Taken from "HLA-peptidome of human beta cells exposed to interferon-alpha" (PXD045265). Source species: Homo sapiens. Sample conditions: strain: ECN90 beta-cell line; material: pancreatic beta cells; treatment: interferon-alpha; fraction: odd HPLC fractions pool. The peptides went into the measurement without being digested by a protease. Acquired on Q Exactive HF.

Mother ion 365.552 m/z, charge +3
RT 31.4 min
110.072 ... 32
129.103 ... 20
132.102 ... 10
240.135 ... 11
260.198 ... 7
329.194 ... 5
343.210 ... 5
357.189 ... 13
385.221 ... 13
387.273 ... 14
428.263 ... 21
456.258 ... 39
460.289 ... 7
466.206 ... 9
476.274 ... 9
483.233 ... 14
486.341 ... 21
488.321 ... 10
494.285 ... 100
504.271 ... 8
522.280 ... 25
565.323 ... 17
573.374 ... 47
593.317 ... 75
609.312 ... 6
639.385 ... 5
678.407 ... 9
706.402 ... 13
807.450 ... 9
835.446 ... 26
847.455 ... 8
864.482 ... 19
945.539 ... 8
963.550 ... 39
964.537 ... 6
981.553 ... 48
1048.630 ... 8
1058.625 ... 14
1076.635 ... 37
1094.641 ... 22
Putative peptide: LRDHSVRVL (99%)
PTMs: none
Protein: Lipid droplet-regulating VLDL assembly factor AUP1 (AUP1, Q9Y679)
Location: 84-92
Protein's organism: Homo sapiens
Observed mass: 1093.634 Da
Labelled peaks:
immonium H	110.072
y1	132.102
int(SVR)	343.210
b3	385.221
y3	387.273
y4	486.341
a4	494.285
b4-H2O	504.271
b4	522.280
y5	573.374
b5	609.312
y7-H2O	807.450
b7-NH3	847.455
b7	864.482
b8-H2O	945.539
b8	963.550
y8-NH3	964.537
y8	981.553
parent	1094.641
Probably co-isolated: REAVHIEKI (3+, m/z 365.55): y2 260.198, b3 357.189, b4 456.258, b5 593.317, y5 639.385, b6 706.402, b7 835.446